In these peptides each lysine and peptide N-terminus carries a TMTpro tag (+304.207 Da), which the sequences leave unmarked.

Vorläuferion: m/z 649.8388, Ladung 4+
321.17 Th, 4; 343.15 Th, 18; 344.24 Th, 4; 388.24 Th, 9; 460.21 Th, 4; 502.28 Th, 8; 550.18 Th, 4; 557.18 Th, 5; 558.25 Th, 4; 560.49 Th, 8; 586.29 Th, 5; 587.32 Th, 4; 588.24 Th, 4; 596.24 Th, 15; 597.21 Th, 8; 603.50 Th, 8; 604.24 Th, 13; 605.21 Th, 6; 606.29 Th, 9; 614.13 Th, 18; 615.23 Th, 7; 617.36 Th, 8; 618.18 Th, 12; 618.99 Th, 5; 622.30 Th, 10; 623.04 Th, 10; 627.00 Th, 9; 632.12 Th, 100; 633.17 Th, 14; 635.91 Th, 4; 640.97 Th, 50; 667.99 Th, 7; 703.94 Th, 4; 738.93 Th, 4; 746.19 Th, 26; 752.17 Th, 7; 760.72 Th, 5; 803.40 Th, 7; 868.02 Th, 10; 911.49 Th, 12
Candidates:
* AEDVEDIEEAAEESKPAR [highly likely, 90%]
Modifications: only the fixed ones
Theoretical neutral mass: 2595.3161 Da
Mass error: +3.8 ppm
Intensity explained: 43%
Backbone bonds with an ion: 8 of 17
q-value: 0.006
From protein: Recombination repair protein 1 (Rrp1, P27864)
Residues: 358-375
Residues the ladder does not order: A1-V4, E5-E9, P16-R18
Peak identities: 632.12 is y9++; 343.15 is y3; 596.24 is y8++; 911.49 is b14++; 623.04 is y9-H2O++; 868.02 is b13++; 388.24 is y4++; 627.00 is y14+++; 667.99 is b9++; 803.40 is b12++; 738.93 is b11++

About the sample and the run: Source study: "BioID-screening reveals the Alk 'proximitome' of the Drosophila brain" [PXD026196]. Sample: Drosophila melanogaster. Conditions of this sample: material: larval brain; extract: streptavidin pull-down of biotinylated proteins. Enzyme used for proteolysis: trypsin. The peptide ions were fragmented by CID; the mass spectrometer was Orbitrap Fusion Lumos. Fragments were measured at unit resolution, so match them within 0.5 m/z.